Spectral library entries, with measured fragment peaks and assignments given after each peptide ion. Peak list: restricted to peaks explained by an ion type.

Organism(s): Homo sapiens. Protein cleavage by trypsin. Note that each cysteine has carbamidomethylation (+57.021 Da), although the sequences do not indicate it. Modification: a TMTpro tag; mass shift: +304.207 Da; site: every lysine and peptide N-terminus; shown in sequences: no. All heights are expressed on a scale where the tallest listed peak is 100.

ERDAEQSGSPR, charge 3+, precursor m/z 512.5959
101.071 8 imm Q
102.055 25 imm E
112.087 39 imm R-NH3
157.108 5 y1-H2O
175.119 93 y1
255.145 100 y2-NH3
272.172 35 y2
380.200 5 b4-NH3²⁺
406.262 6 a1
416.225 19 y4
453.235 19 b5²⁺
503.258 50 y5
517.265 12 b6²⁺
589.293 28 b8²⁺
614.289 18 y6-NH3
631.317 33 y6
632.801 17 b9²⁺
688.362 27 b3-NH3
705.386 5 b3
742.345 6 y7-H2O
759.394 16 b4-NH3
760.355 14 y7
831.396 36 y8
946.422 31 y9
1085.494 15 y10-NH3
1102.525 24 y10
How sure: very high

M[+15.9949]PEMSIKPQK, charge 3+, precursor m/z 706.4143
305.214 46 tag ion
358.143 6 int. PEM
445.175 5 int. PEMS
451.320 31 y1
452.250 30 b1
562.351 3 y2-NH3
579.379 8 y2
614.347 12 b3-CH4SO
633.428 4 int. SIK
676.431 100 y3
678.347 3 b3
745.388 8 b4-CH4SO
764.463 3 int. MSIK
832.419 12 b5-CH4SO
896.417 4 b5
945.503 8 b6-CH4SO
990.560 15 int. PEMSIK
1108.733 19 y4
1221.818 4 y5
1308.848 7 y6
1377.804 18 b7-CH4SO
1439.888 6 y7
1441.800 3 b7
1665.984 17 y9
How sure: very high

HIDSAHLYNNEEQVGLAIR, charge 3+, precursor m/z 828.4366
110.072 100 imm H
111.074 6 imm H 13C
136.076 3 imm Y
158.092 2 y1-NH3
175.119 13 y1
181.108 3 int. AH-CO
185.128 1 int. LA
209.103 1 int. AH
223.155 5 int. HL-CO
229.093 1 int. NN
242.150 2 int. GLA
244.093 1 int. NE
251.150 5 int. HL
271.176 2 y2-NH3
288.203 2 y2
296.135 3 int. SAH
305.214 2 tag ion
342.213 1 y3-NH3
359.240 3 y3
414.278 3 a1
442.273 13 b1
472.324 1 y4
527.362 1 a2
529.346 6 y5
555.357 5 b2
628.414 3 y6
670.384 15 b3
729.422 2 a4
739.404 10 b4-H2O
756.474 4 y7
757.416 13 b4
810.443 14 b5-H2O
885.515 4 y8
937.518 22 a6
947.503 1 b6-H2O
965.512 20 b6
1014.558 2 y9
1050.602 2 a7
1078.597 4 b7
1128.601 2 y10
1225.619 2 y11-NH3
1242.644 4 y11
1388.685 1 y12-NH3
1405.708 5 y12
1518.793 2 y13
How sure: very high

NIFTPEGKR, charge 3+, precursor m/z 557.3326
112.087 17 imm R-NH3
120.081 79 imm F
158.092 14 y1-NH3
175.119 100 y1
199.108 15 int. TP
227.103 10 int. PE
305.215 31 tag ion
391.261 14 a1
419.257 99 b1
445.773 17 y5²⁺
496.297 10 y6²⁺
504.347 33 a2
532.341 82 b2
647.417 10 y3-NH3
651.415 9 a3
664.443 48 y3
679.410 38 b3
780.457 19 b4
873.512 24 y5-NH3
890.537 52 y5
991.589 17 y6
1138.654 40 y7
1251.740 12 y8
How sure: very high